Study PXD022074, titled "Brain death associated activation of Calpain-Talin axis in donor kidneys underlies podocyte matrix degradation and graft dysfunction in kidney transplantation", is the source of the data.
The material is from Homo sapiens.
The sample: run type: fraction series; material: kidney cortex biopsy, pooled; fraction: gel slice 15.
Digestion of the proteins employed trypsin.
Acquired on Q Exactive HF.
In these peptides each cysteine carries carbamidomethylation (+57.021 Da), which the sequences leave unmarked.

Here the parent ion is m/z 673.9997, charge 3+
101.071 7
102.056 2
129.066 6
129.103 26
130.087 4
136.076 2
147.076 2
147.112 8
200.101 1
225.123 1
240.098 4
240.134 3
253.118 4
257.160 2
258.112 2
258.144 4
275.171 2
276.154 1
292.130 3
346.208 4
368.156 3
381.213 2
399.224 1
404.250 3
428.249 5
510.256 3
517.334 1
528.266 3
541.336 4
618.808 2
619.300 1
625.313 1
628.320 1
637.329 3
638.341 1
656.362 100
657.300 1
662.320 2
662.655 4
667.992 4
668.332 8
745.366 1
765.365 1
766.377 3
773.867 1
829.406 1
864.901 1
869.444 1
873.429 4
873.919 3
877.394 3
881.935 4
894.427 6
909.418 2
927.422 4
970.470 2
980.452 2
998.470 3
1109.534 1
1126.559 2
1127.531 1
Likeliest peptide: EQQQREQAKQEYQAQK
ID confidence: almost certain
Close rivals: -
Formula: C83H134N28O31
Intensity explained: 44%
Bond coverage: 10 of 15
Protein match: Small ribosomal subunit protein mS27 (MRPS27, Q92552)
Position in protein: 393-408
Organism: Homo sapiens
Fragment matches: immonium Q (101.071), a1 (102.056), y1-H2O (129.103), y1-NH3 (130.087), immonium Y (136.076), y1 (147.112), b2-H2O (240.098), y2-H2O (257.160), b2 (258.112), y2-NH3 (258.144), y2 (275.171), y3 (346.208), b3-H2O (368.156), b10-H2O^2+ (618.808), b10-NH3^2+ (619.300), y5 (637.329), p-H2O^3+ (667.992), p-NH3^3+ (668.332), y12-NH3^2+ (745.366), b12-NH3^2+ (765.365), y6 (766.377), b12^2+ (773.867), b14-NH3^2+ (864.901), b14^2+ (873.429), y7-NH3 (877.394), y14^2+ (881.935), y7 (894.427), b7-H2O (909.418), b7 (927.422), a8 (970.470), b8-H2O (980.452), b8 (998.470), b9-NH3 (1109.534), b9 (1126.559)